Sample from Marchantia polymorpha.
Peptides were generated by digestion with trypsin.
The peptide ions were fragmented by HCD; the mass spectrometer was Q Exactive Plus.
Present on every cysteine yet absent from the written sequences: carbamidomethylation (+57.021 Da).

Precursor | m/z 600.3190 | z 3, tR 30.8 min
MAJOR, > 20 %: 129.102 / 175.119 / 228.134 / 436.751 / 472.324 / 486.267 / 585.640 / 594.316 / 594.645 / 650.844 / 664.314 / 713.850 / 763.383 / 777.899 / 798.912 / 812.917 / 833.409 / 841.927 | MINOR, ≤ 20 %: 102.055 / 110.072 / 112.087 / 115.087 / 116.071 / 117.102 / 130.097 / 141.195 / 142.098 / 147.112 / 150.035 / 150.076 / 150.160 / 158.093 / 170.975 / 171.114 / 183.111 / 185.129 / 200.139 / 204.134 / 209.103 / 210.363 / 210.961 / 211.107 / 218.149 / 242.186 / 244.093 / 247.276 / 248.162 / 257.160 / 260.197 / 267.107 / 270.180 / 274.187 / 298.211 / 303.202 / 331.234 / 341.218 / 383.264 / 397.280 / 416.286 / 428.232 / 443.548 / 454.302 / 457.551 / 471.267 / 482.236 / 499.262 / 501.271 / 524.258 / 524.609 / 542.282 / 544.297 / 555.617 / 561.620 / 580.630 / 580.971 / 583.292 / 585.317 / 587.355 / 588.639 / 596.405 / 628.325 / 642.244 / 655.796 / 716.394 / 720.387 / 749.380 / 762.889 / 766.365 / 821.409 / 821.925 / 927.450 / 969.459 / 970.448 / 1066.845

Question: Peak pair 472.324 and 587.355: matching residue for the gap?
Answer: That is a gap of 115.031, so it matches aspartate (D) (residue mass 115.027).

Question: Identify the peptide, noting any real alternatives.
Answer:
* VQDRPTTEREDVVVR | 0.99

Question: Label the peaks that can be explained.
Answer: [(102.055, "imm. E"), (112.087, "imm. R-NH3"), (158.093, "y1-NH3"), (175.119, "y1"), (200.139, "a2"), (211.107, "b2-NH3"), (228.134, "b2"), (244.093, "int(QD)"), (257.160, "y2-NH3"), (274.187, "y2"), (298.211, "int(VVV)"), (436.751, "y7++"), (471.267, "a4"), (472.324, "y4"), (482.236, "b4-NH3"), (486.267, "y12+++"), (499.262, "b4"), (501.271, "y8++"), (524.609, "y13+++"), (542.282, "b9++"), (587.355, "y5"), (594.316, "precursor-H2O+++"), (594.645, "precursor-NH3+++"), (650.844, "y11++"), (655.796, "b11-NH3++"), (664.314, "b11++"), (713.850, "b12++"), (716.394, "y6"), (720.387, "y12-NH3++"), (763.383, "b13++"), (777.899, "y13-NH3++"), (812.917, "b14++"), (841.927, "y14-NH3++"), (927.450, "b8")]